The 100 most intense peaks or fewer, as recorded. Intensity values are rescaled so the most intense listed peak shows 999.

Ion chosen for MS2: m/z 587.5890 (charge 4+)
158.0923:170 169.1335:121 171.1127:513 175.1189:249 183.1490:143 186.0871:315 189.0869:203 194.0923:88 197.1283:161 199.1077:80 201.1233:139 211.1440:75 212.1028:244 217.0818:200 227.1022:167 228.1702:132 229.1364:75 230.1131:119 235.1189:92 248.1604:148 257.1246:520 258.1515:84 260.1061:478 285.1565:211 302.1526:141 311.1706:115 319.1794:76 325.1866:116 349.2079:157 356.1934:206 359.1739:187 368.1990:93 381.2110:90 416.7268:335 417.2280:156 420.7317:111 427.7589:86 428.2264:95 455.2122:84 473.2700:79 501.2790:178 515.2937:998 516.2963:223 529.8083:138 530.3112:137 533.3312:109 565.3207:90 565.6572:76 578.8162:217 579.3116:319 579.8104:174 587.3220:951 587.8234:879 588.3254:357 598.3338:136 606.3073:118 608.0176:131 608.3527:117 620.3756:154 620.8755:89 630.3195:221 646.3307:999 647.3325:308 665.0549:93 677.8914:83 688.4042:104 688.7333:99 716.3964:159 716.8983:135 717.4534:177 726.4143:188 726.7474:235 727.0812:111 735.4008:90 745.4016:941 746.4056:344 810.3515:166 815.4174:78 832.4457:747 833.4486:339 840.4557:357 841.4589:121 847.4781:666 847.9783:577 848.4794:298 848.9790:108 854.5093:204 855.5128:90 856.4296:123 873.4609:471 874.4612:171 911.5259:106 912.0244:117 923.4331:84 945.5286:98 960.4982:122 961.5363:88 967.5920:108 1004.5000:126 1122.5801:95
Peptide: AVNAAVKPEIDSGKLHALALTTK (confidence 99%)
Modified residues: none
Mass error: -0.1 ppm
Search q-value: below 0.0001
Observed mass: 2346.327 Da
Order taken from the database: A1-V2, A5-V6, P8-I10, S12-K14, A17-L18, A19-L20, T22-K23
Ions assigned: 171.11: b2, 248.16: y2, 257.12: int(NAA), 285.16: b3, 349.21: y3, 356.19: b4, 427.76: y8^2, 455.21: int(PEID), 533.33: y5, 565.32: y16^3, 565.66: y16^3 M+1, 608.02: y17^3, 608.35: y17^3 M+1, 620.38: y12^2, 620.88: y12^2 M+1, 677.89: y13^2, 688.40: y20^3, 688.73: y20^3 M+1, 717.45: y7, 726.41: y21^3, 726.75: y21^3 M+1, 727.08: y21^3 M+2, 847.48: y16^2, 847.98: y16^2 M+1, 848.48: y16^2 M+2, 848.98: y16^2 M+3, 854.51: y8, 855.51: y8 M+1, 911.53: y17^2, 912.02: y17^2 M+1, 967.59: y9

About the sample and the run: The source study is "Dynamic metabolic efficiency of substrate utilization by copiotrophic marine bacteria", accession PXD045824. The study's record names Alteromonas macleodii and Ruegeria pomeroyi DSS-3. The sample: strain: DSS-3; material: cells; medium: acetate. enzyme=trypsin. Measurements were performed with Orbitrap Fusion as the instrument.